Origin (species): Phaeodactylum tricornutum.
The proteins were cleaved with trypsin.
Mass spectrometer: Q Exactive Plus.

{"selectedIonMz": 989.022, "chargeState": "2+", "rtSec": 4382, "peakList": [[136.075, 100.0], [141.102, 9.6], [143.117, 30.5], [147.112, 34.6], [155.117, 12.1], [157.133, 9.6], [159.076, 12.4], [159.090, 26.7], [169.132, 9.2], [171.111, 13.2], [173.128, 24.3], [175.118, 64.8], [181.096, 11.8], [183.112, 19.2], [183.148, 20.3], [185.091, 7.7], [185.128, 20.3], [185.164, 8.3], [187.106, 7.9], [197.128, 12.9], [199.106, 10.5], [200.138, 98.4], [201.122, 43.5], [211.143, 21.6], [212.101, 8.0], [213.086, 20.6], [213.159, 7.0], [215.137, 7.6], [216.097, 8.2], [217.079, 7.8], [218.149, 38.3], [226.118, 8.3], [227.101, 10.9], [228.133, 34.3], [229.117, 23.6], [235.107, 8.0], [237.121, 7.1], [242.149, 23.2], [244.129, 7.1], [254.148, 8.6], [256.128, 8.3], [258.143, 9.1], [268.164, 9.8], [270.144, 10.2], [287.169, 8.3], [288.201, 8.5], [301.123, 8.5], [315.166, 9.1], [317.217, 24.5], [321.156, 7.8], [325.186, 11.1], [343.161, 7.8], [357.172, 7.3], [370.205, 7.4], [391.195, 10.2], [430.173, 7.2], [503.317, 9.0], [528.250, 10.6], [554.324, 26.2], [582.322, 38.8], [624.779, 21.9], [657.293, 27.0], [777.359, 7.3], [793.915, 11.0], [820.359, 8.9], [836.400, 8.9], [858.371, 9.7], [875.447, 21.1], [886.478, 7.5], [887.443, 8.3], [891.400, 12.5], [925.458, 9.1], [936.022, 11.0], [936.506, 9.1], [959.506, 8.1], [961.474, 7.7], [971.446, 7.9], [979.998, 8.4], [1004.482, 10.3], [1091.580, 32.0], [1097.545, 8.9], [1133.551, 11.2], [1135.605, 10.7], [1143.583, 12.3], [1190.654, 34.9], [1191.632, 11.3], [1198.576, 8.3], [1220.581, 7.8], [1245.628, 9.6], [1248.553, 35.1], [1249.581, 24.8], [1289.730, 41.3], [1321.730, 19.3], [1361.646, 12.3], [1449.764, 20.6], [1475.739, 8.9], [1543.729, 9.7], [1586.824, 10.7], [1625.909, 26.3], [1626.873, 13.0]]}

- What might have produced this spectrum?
  - NLYHEYALEDILSVVAK [confident]

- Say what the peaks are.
  imm(Y) 136.075 | y1 147.112 | a2 200.138 | y2-NH3 201.122 | y2 218.149 | b2 228.133 | y3 317.217 | b3 391.195 | YHE internal 430.173 | y5 503.317 | b4 528.250 | b10²⁺ 624.779 | b5 657.293 | y14²⁺ 793.915 | b6 820.359 | y15²⁺ 875.447 | b7 891.400 | precursor-H2O²⁺ 979.998 | b8 1004.482 | b10 1248.553 | b11 1361.646 | y13 1449.764 | b13-H2O 1543.729 | y14 1586.824

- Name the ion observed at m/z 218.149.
  At m/z 218.149 the ion is y2, which denotes the last 2 residues (AK), charge 1+.

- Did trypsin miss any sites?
  There are none.

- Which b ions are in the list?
  b2, b3, b4, b5, b6, b7, b8, b10 and b11.

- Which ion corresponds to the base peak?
  Peak at m/z 136.075, assigned imm(Y): the immonium ion of tyrosine.